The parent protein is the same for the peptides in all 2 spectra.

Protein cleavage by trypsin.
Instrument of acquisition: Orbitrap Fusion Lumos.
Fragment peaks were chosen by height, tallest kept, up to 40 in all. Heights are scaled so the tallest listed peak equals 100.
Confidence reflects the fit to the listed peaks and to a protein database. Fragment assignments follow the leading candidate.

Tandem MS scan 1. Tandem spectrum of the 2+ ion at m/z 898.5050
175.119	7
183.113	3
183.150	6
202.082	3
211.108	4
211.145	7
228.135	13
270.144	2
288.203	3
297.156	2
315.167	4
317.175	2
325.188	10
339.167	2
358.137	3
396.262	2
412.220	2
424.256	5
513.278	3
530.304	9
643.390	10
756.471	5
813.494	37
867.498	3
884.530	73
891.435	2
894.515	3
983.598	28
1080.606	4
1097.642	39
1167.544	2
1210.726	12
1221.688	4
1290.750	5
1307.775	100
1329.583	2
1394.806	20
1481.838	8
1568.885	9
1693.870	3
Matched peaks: 175.119 [y1]; 288.203 [y2]; 530.304 [y4]; 643.390 [y5]; 756.471 [y6]; 813.494 [y7]; 884.530 [y8]; 983.598 [y9]; 1097.642 [y10]; 1210.726 [y11]; 1307.775 [y12]; 1394.806 [y13]; 1481.838 [y14]; 1568.885 [y15]; 228.135 [b2]; 315.167 [b3]; 513.278 [y4-NH3]; 867.498 [y8-NH3]; 1080.606 [y10-NH3]; 1290.750 [y12-NH3]; 211.108 [b2-NH3]; 297.156 [b3-H2O]; 183.150 [PL-CO internal]; 202.082 [NS internal]; 211.145 [PL internal]; 325.188 [PLN internal]; 412.220 [SPLN internal]; 424.256 [PLNV internal]
What it could be:
  LNSSSPLNVAGLLNQLR, probability 0.99

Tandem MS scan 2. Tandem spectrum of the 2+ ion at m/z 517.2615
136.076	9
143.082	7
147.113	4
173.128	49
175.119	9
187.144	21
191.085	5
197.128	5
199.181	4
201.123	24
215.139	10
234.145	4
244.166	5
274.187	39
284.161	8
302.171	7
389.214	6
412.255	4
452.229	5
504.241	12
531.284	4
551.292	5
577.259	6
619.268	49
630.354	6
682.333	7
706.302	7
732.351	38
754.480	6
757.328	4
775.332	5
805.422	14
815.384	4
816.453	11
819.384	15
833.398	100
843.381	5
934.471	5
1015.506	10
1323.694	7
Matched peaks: 175.119 [y1]; 274.187 [y2]; 389.214 [y3]; 504.241 [y4]; 619.268 [y5]; 732.351 [y6]; 833.398 [y7]; 201.123 [b2]; 302.171 [b3]; 815.384 [y7-H2O]; 284.161 [b3-H2O]; 173.128 [a2]; 187.144 [LT-CO internal]; 197.128 [LT-H2O internal]; 215.139 [LT internal]
What it could be:
  SLTLDDDVR, probability 0.99

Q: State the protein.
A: Armadillo repeat-containing protein 6 (g.28101, A0A1B6GV47, Cuerna arida).

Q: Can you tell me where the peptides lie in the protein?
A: LNSSSPLNVAGLLNQLR (72-88), SLTLDDDVR (214-222).

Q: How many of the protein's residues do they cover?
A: That is 26 of 457 residues, so 6%.